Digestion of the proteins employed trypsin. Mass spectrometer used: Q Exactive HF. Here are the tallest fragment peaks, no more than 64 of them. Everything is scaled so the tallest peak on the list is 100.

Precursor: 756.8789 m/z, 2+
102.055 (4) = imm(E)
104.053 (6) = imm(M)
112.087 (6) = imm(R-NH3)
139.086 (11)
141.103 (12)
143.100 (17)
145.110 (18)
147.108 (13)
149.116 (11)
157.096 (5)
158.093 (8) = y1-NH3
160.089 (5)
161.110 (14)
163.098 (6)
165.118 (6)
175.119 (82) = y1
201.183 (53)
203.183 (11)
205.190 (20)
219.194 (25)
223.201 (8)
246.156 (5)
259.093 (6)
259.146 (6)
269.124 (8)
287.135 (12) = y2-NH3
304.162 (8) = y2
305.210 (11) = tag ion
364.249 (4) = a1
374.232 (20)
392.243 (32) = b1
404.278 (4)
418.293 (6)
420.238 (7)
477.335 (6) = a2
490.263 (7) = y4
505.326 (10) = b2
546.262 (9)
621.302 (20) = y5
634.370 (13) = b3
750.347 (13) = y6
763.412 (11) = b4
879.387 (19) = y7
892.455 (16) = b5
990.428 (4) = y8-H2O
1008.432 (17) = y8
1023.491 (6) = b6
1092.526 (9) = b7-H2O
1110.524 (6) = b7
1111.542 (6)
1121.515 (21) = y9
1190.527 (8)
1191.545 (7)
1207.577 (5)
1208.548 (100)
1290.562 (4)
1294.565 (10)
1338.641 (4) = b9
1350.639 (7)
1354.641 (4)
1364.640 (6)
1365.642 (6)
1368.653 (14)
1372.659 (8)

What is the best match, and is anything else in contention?
1. (+304.21)-SLEEEMSVER: very high, 99%

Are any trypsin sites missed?
The peptide contains none.

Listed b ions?
b1, b2, b3, b4, b5, b6, b7 and b9.

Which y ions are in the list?
y1, y2, y4, y5, y6, y7, y8 and y9.

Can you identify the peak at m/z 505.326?
The peak at m/z 505.326 is the ion b2, which here means the first 2 residues (SL), charge 1+.